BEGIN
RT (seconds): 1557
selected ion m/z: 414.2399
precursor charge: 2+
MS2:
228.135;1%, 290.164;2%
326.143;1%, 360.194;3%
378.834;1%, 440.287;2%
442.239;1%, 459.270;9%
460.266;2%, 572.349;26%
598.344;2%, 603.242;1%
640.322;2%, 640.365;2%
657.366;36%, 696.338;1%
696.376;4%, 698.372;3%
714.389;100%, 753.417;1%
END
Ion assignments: 228.135 b3, 657.366 y6, 696.376 y7-H2O, 714.389 y7
Top candidate: LGGPLQSR, 85% or other, 15%
Mods: none; Precursor mass error: -1.0 ppm; Matched intensity: 70%; Backbone bonds with an ion: 3 of 7; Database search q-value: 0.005; Precursor neutral mass: 826.465 Da

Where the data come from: The digest was prepared with trypsin. The instrument in this experiment was maXis.